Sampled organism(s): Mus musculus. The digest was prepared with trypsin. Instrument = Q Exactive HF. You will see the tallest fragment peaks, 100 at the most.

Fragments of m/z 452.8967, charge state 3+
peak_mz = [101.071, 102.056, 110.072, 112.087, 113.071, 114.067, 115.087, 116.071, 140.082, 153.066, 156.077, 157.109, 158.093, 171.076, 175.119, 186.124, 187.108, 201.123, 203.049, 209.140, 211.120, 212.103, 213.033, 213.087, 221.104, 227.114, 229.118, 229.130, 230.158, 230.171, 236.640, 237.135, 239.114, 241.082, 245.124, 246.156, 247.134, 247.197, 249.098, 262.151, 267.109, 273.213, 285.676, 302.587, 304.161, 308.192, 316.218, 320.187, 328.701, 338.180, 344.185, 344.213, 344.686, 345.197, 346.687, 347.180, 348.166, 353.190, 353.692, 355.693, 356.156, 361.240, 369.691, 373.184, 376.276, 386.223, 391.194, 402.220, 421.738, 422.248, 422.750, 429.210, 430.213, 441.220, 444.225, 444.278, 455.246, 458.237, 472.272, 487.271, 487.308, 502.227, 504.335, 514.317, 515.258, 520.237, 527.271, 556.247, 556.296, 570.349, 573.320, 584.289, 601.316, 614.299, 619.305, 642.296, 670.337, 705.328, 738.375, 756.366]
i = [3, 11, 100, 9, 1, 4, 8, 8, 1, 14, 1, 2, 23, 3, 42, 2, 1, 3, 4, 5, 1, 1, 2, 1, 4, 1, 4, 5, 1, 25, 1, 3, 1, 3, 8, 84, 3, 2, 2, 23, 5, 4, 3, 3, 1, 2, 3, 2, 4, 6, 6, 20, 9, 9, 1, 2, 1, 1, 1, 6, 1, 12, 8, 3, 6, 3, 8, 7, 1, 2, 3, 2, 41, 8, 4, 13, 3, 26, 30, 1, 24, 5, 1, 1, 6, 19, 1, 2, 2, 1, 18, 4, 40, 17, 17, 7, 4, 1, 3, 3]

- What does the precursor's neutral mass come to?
  Taking the proton mass 1.00728 off the m/z and then multiplying by 3 gives 1355.668 Da.

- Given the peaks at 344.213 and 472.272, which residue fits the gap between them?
  The observed gap, 128.059, agrees with the residue mass of glutamine (Q), 128.059.

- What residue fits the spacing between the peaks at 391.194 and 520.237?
  The gap amounts to 129.043; the matching residue is glutamate (E) at residue mass 129.043.

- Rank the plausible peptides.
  {"[TMT6plex]-NQEHVEESR": 0.99}

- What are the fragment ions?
  Imm-Q at 101.071, Imm-E at 102.056, Imm-H at 110.072, Imm-R-NH3 at 112.087, y1-H2O at 157.109, y1-NH3 at 158.093, y1 at 175.119, VE-CO internal at 201.123, HV-CO internal at 209.140, VE internal at 229.118, tag ion at 230.171, HV internal at 237.135, EH-CO internal at 239.114, y2-NH3 at 245.124, EH-H2O internal at 249.098, y2 at 262.151, EH internal at 267.109, a1 at 316.218, b1 at 344.213, b4²⁺ at 369.691, y3-H2O at 373.184, y3 at 391.194, a2 at 444.278, b2-NH3 at 455.246, b2 at 472.272, y4-H2O at 502.227, y4 at 520.237, a3 at 573.320, b3-NH3 at 584.289, b3 at 601.316, y5 at 619.305, b4 at 738.375, y6 at 756.366

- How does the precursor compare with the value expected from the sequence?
  The error is +3.7 ppm, given a calculated m/z of 452.8950.

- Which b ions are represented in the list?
  b1, b2, b3 and b4.

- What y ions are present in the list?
  y1, y2, y3, y4, y5 and y6.

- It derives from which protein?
  Prolyl endopeptidase FAP (Fap, P97321), residues 335 to 343.